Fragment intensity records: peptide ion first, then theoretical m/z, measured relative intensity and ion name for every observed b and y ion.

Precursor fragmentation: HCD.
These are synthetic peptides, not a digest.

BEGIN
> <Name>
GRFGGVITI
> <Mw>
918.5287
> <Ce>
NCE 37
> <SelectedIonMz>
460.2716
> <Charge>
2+
(132.10,44) (y1+)
(214.13,8) (b2+)
(233.15,58) (y2+)
(287.66,1) (b6++)
(394.72,3) (b8++)
(418.22,2) (b4+)
(475.24,30) (b5+)
(574.31,100) (b6+)
(687.39,29) (b7+)
(788.44,5) (b8+)
END

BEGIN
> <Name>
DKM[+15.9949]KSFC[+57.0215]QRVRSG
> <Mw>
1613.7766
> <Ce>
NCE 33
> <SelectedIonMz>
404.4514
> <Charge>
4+
(163.07,3) (y2+)
(244.13,9) (b2+)
(260.13,2) (b4++)
(319.17,4) (y3+)
(337.17,3) (y8+++)
(351.70,12) (y6++)
(408.88,7) (y10+++)
(418.24,6) (y4+)
(431.72,66) (y7++)
(457.89,17) (y11+++)
(500.59,3) (y12+++)
(505.25,71) (y8++)
(519.26,3) (b4+)
(548.77,100) (y9++)
(612.82,22) (y10++)
(686.33,4) (y11++)
END

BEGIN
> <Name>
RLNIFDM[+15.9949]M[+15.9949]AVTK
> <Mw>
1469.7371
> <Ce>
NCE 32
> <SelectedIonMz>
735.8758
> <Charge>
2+
(147.11,48) (y1+)
(248.16,100) (y2+)
(270.19,5) (b2+)
(347.23,25) (y3+)
(380.21,7) (b6++)
(384.24,9) (b3+)
(418.27,8) (y4+)
(453.73,45) (b7++)
(497.32,23) (b4+)
(527.25,33) (b8++)
(562.77,15) (b9++)
(565.30,7) (y5+)
(644.39,27) (b5+)
(712.34,12) (y6+)
(759.41,91) (b6+)
(906.45,33) (b7+)
(1053.49,6) (b8+)
(1124.52,22) (b9+)
(1223.59,37) (b10+)
(1324.64,6) (b11+)
END

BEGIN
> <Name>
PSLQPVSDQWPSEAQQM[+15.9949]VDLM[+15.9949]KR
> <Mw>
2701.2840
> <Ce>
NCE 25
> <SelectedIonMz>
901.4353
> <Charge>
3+
(175.12,2) (y1+)
(185.09,6) (b2+)
(298.18,10) (b3+)
(303.21,1) (y2+)
(426.23,61) (b4+)
(450.25,1) (y3+)
(462.74,1) (y7++)
(523.29,2) (b5+)
(526.77,2) (y8++)
(563.33,6) (y4+)
(590.79,3) (y9++)
(622.36,5) (b6+)
(626.31,2) (y10++)
(678.36,2) (y5+)
(690.83,1) (y11++)
(709.39,2) (b7+)
(777.43,2) (y6+)
(782.88,15) (y13++)
(824.41,3) (b8+)
(875.92,5) (y14++)
(924.46,2) (y7+)
(939.95,5) (y15++)
(952.47,4) (b9+)
(997.46,5) (y16++)
(1040.97,12) (y17++)
(1052.52,3) (y8+)
(1090.51,5) (y18++)
(1138.55,8) (b10+)
(1139.04,100) (y19++)
(1180.58,2) (y9+)
(1203.06,13) (y20++)
(1235.61,1) (b11+)
(1251.62,2) (y10+)
(1259.61,4) (y21++)
(1303.12,2) (y22++)
(1451.68,1) (b13+)
(1467.69,1) (y12+)
(1564.75,4) (y13+)
(1650.78,1) (b15+)
END

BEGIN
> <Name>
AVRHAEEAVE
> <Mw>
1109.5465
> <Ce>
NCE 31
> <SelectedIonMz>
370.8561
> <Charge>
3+
(148.06,64) (y1+)
(171.11,2) (b2+)
(232.64,5) (b4++)
(247.13,2) (y2+)
(268.16,12) (b5++)
(327.21,8) (b3+)
(332.68,54) (b6++)
(397.20,100) (b7++)
(432.72,57) (b8++)
(464.27,18) (b4+)
(535.31,14) (b5+)
(664.35,11) (b6+)
(793.40,26) (b7+)
(864.43,22) (b8+)
END

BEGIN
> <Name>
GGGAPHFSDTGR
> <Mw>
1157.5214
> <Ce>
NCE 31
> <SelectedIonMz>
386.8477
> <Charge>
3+
(115.05,28) (b2+)
(172.07,14) (b3+)
(175.12,16) (y1+)
(232.14,4) (y2+)
(333.19,31) (y3+)
(410.19,71) (y7++)
(448.22,9) (y4+)
(458.72,100) (y8++)
(494.24,7) (y9++)
(522.75,19) (y10++)
(535.25,36) (y5+)
(551.26,5) (y11++)
(682.32,77) (y6+)
(819.37,17) (y7+)
(916.43,5) (y8+)
END

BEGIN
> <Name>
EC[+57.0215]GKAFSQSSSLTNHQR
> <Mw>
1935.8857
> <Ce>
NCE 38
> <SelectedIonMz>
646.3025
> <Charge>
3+
(175.12,60) (y1+)
(290.08,13) (b2+)
(303.18,37) (y2+)
(440.24,33) (y3+)
(546.23,12) (b5+)
(554.28,44) (y4+)
(655.33,100) (y5+)
(693.30,9) (b6+)
(768.41,41) (y6+)
(855.44,65) (y7+)
(1029.51,48) (y9+)
(1244.60,10) (y11+)
END

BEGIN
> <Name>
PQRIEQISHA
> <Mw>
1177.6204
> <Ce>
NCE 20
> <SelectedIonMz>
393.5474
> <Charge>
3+
(191.61,2) (b3++)
(226.12,7) (b2+)
(227.11,9) (y2+)
(248.16,3) (b4++)
(312.68,18) (b5++)
(314.15,12) (y3+)
(376.71,16) (b6++)
(427.23,8) (y4+)
(433.25,9) (b7++)
(476.76,20) (b8++)
(477.26,39) (y8++)
(541.29,100) (y9++)
(545.29,10) (b9++)
(555.29,7) (y5+)
(684.33,2) (y6+)
(752.40,4) (b6+)
(952.52,2) (b8+)
(953.52,2) (y8+)
END

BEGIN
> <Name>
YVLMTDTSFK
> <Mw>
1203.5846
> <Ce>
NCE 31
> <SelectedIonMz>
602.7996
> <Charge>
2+
(147.11,3) (y1+)
(263.14,44) (b2+)
(294.18,5) (y2+)
(376.22,9) (b3+)
(381.21,8) (y3+)
(415.19,1) (y7++)
(482.26,12) (y4+)
(597.29,6) (y5+)
(698.34,34) (y6+)
(829.38,41) (y7+)
(942.46,100) (y8+)
(1041.53,8) (y9+)
END

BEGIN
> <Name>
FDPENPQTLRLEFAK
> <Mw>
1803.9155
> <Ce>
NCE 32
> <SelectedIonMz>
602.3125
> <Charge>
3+
(147.11,13) (y1+)
(183.11,1) (y3++)
(218.15,10) (y2+)
(263.10,26) (b2+)
(360.16,1) (b3+)
(365.22,10) (y3+)
(489.20,1) (b4+)
(489.29,2) (y8++)
(494.26,2) (y4+)
(553.32,3) (y9++)
(601.85,68) (y10++)
(603.24,1) (b5+)
(607.34,3) (y5+)
(658.87,70) (y11++)
(723.39,42) (y12++)
(771.92,100) (y13++)
(829.43,6) (y14++)
(876.53,3) (y7+)
(977.58,8) (y8+)
(1105.64,3) (y9+)
(1202.69,18) (y10+)
(1316.73,4) (y11+)
(1445.77,1) (y12+)
END